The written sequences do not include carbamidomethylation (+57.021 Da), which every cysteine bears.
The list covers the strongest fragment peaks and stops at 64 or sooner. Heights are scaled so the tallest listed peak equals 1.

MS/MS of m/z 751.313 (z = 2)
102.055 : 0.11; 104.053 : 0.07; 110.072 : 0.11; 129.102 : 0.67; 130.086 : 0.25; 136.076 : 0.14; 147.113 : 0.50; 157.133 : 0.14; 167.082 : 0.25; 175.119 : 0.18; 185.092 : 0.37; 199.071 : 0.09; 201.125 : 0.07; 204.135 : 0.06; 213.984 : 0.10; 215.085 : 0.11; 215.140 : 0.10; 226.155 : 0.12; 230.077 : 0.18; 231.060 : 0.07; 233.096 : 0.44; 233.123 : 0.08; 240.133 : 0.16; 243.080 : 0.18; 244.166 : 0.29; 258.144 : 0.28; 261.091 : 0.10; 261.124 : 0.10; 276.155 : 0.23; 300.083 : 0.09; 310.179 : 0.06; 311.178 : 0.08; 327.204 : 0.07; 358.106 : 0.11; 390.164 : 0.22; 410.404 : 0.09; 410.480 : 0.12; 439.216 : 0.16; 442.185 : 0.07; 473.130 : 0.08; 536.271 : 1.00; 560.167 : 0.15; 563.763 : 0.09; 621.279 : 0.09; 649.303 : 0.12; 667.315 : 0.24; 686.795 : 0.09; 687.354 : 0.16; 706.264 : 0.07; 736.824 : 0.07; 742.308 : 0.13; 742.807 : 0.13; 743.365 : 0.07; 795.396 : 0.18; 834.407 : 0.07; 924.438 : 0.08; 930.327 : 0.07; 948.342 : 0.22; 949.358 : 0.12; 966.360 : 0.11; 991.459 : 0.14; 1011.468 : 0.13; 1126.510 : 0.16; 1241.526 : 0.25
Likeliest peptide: EMDDSQ(+0.98)KMPYEK
Match probability: 99%
Intensity explained: 64%
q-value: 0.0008
Measured neutral mass: 1500.611 Da
Order not shown by the fragments: none
Matched peaks:
a1 102.055
immonium M 104.053
y1-H2O 129.102
y1-NH3 130.086
immonium Y 136.076
y1 147.113
int. DD 231.060
a2 233.096
b2-H2O 243.080
y2-H2O 258.144
b2 261.091
int. PY 261.124
y2 276.155
b3-H2O 358.106
int. PYE 390.164
y3 439.216
b4-H2O 473.130
y4 536.271
b5-H2O 560.167
y9++ 563.763
y10++ 621.279
y5-H2O 649.303
y5 667.315
y11++ 686.795
prec-H2O++ 742.308
prec-NH3++ 742.807
y6 795.396
y7 924.438
b8-H2O 948.342
b8 966.360
y8 1011.468
y9 1126.510
y10 1241.526

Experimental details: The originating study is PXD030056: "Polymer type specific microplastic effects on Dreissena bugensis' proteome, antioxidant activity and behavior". Taxonomy: Dreissena rostriformis bugensis. The sample: material: digestive gland. Digest: trypsin. MS used: Q Exactive HF-X.